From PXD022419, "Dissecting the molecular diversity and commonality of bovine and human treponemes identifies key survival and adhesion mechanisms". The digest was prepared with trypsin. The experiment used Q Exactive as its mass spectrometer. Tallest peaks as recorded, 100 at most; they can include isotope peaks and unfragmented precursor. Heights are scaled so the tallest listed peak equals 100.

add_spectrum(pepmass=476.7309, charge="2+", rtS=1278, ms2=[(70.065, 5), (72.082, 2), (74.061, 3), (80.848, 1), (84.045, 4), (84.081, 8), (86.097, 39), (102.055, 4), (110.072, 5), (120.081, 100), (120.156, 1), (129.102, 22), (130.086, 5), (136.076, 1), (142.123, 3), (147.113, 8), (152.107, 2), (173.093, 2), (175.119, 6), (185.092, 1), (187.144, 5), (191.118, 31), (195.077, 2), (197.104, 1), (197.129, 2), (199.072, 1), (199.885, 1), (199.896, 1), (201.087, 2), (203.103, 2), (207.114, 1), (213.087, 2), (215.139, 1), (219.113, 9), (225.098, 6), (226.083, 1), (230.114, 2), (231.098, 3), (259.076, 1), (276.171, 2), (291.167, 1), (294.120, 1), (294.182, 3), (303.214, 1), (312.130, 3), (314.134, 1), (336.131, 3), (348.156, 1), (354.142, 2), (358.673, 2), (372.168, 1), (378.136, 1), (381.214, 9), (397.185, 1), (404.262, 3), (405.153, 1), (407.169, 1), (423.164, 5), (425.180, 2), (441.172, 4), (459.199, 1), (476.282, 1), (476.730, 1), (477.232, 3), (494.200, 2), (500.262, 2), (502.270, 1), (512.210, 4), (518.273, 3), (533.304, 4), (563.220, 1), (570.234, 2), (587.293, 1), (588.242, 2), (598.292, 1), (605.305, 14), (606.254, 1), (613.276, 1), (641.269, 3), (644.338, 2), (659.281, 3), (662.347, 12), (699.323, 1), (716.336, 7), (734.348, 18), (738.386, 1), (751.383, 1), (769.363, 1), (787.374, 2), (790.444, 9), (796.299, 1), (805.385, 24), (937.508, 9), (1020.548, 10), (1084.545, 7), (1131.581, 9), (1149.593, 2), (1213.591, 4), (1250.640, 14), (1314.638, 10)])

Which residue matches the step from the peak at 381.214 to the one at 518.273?
Taking the difference yields 137.059, in agreement with histidine (H), residue mass 137.059.

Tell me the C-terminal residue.
Lysine, i.e. K.

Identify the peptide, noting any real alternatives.
FAESHSFK
Assignment confidence: very strong

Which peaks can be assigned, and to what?
ion	m/z
y1+	147.113
y2+	294.182
y3+	381.214
y4+	518.273
y5+	605.305
y6+	734.348
y7+	805.385
b2+	219.113
b3+	348.156
b6+	659.281
y1-H2O+	129.102
y1-NH3+	130.086
y2-H2O+	276.171
y4-H2O+	500.262
y5-H2O+	587.293
y6-H2O+	716.336
y6-H2O++	358.673
y7-H2O+	787.374
b6-H2O+	641.269
a2+	191.118
p++	476.730
internal-AE-CO	173.093
internal-SH-CO	197.104
internal-AE	201.087
internal-SH	225.098
internal-SHS-H2O	294.120
internal-SHS	312.130
internal-ESH-H2O	336.131
internal-ESH	354.142
internal-HSF	372.168
internal-AESH	425.180
internal-ESHS	441.172
internal-SHSF	459.199
Imm-E-H2O	84.045
Imm-K-NH3	84.081
Imm-E	102.055
Imm-H	110.072
Imm-F	120.081
Further peaks fit a co-eluting peptide: LTEM(+15.99)FKEETKR (3+, m/z 476.58): y1+ 175.119, b2+ 215.139, y2+ 303.214, y3+ 404.262, y4+ 533.304, y5+ 662.347, y6+ 790.444, y7+ 937.508, y8+ 1084.545, y9+ 1213.591, y10+ 1314.638